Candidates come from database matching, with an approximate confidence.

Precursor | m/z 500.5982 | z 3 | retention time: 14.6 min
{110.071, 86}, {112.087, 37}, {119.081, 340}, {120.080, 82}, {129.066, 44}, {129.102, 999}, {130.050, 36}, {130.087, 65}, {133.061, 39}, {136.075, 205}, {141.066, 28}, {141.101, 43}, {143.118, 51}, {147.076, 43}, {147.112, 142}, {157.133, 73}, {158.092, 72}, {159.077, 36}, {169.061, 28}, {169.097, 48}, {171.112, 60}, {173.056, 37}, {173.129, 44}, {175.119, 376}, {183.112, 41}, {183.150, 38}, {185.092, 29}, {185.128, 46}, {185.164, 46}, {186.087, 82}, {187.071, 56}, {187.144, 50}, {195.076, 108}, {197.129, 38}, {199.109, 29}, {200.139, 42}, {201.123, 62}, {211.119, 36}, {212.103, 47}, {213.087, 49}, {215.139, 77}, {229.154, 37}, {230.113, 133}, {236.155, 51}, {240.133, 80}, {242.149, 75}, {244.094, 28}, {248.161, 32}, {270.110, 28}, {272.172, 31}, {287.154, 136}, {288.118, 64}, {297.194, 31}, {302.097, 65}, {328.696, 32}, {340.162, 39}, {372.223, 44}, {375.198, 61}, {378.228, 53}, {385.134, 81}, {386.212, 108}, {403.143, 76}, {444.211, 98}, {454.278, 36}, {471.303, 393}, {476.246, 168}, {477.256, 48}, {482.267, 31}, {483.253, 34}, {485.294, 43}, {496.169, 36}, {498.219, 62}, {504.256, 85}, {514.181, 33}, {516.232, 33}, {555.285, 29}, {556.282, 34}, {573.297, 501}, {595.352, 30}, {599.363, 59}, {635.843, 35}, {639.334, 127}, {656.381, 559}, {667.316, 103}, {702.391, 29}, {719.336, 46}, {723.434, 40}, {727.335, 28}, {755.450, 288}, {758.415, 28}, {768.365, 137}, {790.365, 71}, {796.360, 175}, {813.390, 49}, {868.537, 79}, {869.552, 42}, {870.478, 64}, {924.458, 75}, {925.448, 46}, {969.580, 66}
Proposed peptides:
  TQDGETLVGQPAKR | 0.99
Modified residues: none
Chemical formula: C62H106N20O23
Theoretical neutral mass: 1498.7740 Da
Mass error: -0.8 ppm
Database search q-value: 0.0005
Measured neutral mass: 1498.773 Da
Order taken from the database: T1-Q2, D3-E5, P11-K13
Annotation: immonium R-NH3 at 112.087, y1-NH3 at 158.092, y1 at 175.119, b2-H2O at 212.103, b2-NH3 at 213.087, b2 at 230.113, y4++ at 236.155, internal GET-H2O at 270.110, internal GET at 288.118, internal PAK at 297.194, internal DGE at 302.097, y6++ at 328.696, y7++ at 378.228, b4-NH3 at 385.134, internal DGET at 403.143, y4-NH3 at 454.278, y4 at 471.303, y9++ at 485.294, b5-NH3 at 514.181, y5 at 599.363, y12++ at 635.843, y6 at 656.381, y7 at 755.450, y8 at 868.537, y9 at 969.580

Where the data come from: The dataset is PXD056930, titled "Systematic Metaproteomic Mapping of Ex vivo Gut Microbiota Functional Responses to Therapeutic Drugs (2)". The sample: organism: human gut metagenome; material: feces (ex vivo cultured gut microbiota). Digestion enzyme: trypsin. Acquisition details: instrument Orbitrap Exploris 480, fragmentation HCD.